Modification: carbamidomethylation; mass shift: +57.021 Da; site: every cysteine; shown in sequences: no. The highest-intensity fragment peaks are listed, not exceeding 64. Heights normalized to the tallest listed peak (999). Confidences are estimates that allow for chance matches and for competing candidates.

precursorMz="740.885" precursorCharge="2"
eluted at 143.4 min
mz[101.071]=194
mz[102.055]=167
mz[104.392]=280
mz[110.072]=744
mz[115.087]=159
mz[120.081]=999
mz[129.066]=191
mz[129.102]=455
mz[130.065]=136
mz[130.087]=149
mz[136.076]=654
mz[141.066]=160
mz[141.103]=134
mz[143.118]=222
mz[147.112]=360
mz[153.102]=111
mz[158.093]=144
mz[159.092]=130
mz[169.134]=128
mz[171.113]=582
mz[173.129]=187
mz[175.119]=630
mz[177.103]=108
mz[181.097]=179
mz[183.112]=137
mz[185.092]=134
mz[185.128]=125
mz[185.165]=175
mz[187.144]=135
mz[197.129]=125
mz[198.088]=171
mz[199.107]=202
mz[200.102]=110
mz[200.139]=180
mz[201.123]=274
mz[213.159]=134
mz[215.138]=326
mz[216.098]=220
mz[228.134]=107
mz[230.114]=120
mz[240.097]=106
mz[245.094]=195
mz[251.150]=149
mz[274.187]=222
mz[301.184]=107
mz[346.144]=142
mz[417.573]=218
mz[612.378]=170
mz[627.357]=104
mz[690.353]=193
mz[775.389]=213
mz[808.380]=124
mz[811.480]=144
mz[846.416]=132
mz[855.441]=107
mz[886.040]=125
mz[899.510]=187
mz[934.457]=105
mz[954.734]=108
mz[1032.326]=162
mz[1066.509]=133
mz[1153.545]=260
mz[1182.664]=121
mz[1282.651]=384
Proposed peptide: TPPCVDALAAAAPAR
Probability: 90%
Other contenders: none
Mods: only the fixed ones | Intensity explained: 19% | Bonds covered: 5 of 14 | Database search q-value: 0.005 | Taxon: Bordetella bronchiseptica
Annotated peaks: 175.119 (y1); 627.357 (y7); 811.480 (y9); 1282.651 (y13); 690.353 (y14 2+); 199.107 (b2); 158.093 (y1-NH3); 181.097 (b2-H2O); 171.113 (a2)

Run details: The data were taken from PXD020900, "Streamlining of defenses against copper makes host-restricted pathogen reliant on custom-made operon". The sample material stems from Bordetella bronchiseptica. Recorded for this sample: material: cells; medium: Stainer-Scholte medium. The proteins underwent trypsin digestion. The instrument was Q Exactive.